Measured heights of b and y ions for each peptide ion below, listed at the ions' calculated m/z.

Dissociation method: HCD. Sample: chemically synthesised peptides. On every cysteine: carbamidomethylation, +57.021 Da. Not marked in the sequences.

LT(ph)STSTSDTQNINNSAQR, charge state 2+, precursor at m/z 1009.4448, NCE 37
pk 175.12 21 y1
pk 295.11 3 b2
pk 303.18 13 y2
pk 374.21 13 y3
pk 461.25 30 y4
pk 573.29 6 y10^2
pk 575.29 30 y5
pk 689.33 100 y6
pk 802.42 34 y7
pk 916.46 70 y8
pk 1044.52 43 y9
pk 1145.57 78 y10
pk 1260.59 46 y11
pk 1347.62 73 y12
pk 1448.67 34 y13
pk 1535.70 24 y14
pk 1636.75 7 y15

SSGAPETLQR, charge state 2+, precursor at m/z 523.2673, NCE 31
pk 175.07 6 b2
pk 175.12 3 y1
pk 232.09 24 b3
pk 303.13 11 b4
pk 303.18 2 y2
pk 372.21 45 y6^2
pk 407.72 2 y7^2
pk 416.26 2 y3
pk 517.31 10 y4
pk 646.35 7 y5
pk 743.40 100 y6
pk 814.44 3 y7
pk 871.46 16 y8

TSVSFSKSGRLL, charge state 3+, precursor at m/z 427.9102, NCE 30
pk 132.10 10 y1
pk 189.09 24 b2
pk 337.22 6 y6^2
pk 380.74 20 y7^2
pk 454.27 26 y8^2
pk 458.31 13 y4
pk 497.79 100 y9^2
pk 545.34 61 y5
pk 547.32 55 y10^2
pk 590.84 61 y11^2
pk 673.44 20 y6
pk 760.47 41 y7
pk 907.54 10 y8
pk 994.57 17 y9

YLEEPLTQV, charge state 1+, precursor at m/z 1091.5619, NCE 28
pk 246.14 6 y2
pk 277.15 9 b2
pk 347.19 16 y3
pk 406.20 9 b3
pk 460.28 1 y4
pk 535.24 15 b4
pk 557.33 100 y5
pk 632.29 7 b5
pk 686.37 7 y6
pk 745.38 12 b6
pk 846.42 12 b7
pk 974.48 11 b8

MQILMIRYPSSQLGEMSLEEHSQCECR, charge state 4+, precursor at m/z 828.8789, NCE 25
pk 175.12 4 y1
pk 260.11 92 b2
pk 335.15 4 y2
pk 373.19 40 b3
pk 486.27 8 b4
pk 488.69 8 y7^2
pk 617.31 4 b5
pk 617.73 4 y9^2
pk 660.84 2 b11^2
pk 674.27 2 y10^2
pk 717.79 6 y11^2
pk 724.87 4 b12^2
pk 752.28 4 y5
pk 781.42 4 b13^2
pk 783.31 8 y12^2
pk 809.67 2 y20^3
pk 839.31 8 y6
pk 847.83 2 y13^2
pk 861.71 10 y21^3
pk 876.34 50 y14^2
pk 899.40 29 y22^3
pk 932.88 17 y15^2
pk 943.08 54 y23^3
pk 976.37 2 y7
pk 980.78 81 y24^3
pk 996.91 2 y16^2
pk 1018.47 100 y25^3
pk 1040.43 6 y17^2
pk 1049.56 15 b8
pk 1061.16 4 y26^3
pk 1083.95 2 y18^2
pk 1214.00 8 y20^2
pk 1234.46 6 y9
pk 1320.68 2 b11